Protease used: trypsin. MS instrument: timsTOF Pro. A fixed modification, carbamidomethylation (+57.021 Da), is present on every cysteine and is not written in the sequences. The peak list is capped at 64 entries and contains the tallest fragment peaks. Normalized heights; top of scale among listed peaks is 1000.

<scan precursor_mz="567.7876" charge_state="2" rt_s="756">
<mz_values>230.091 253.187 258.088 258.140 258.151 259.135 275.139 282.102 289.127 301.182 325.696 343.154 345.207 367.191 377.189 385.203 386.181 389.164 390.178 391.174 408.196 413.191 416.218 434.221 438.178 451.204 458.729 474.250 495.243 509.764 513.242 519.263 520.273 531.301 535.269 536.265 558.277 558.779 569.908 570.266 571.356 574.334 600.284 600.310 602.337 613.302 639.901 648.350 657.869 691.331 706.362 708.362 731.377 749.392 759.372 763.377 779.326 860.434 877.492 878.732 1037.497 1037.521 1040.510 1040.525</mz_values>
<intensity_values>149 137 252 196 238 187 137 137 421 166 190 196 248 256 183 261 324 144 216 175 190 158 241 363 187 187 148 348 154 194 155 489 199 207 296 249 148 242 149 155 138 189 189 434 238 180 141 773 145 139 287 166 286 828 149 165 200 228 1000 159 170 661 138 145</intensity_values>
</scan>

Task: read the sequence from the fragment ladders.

With m/z 567.7876 and charge 2+, the precursor has a neutral mass of 1133.561 Da.

y fragments, read from the C-terminus, starting with one water and one proton (19.018):
y(n) 434.221: +415.203 = unidentified residues
y(n) 535.269: +101.048 = T
y(n) 648.350: +113.081 = L/I
y(n) 749.392: +101.042 = T
y(n) 877.492: +128.100 = K
y(n) 1037.521: +160.029 = C(+57.02)
Subtract the last y ion from the whole peptide (MH+): 97.05 = P

Starting from a proton (1.007), the b series reads from the N-terminus:
b2 258.088: +257.081 = possibly C(+57.02) + P (order not shown)
b3 386.181: +128.093 = K
b5 600.310: +214.129 = possibly L/I + T (order not shown)

These singly charged ions give only part of the sequence: PCKTLT{415.203}. L = Leu or Ile.

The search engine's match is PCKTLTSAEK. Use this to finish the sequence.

415.203 Da is SAEK, whose residues add up to 415.207.
The whole peptide comes to 1133.575 Da, against 1133.561 measured.

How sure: very strong
Explained peaks: a2 at 230.091; b2 at 258.088; y2-H2O at 258.140; y5-H2O^2 at 259.135; b3 at 386.181; int. TSAE at 389.164; int. CKT at 390.178; y4 at 434.221; y9^2 at 519.263; y5 at 535.269; p-H2O^2 at 558.779; b5 at 600.310; y6 at 648.350; y7 at 749.392; y8 at 877.492; y9 at 1037.521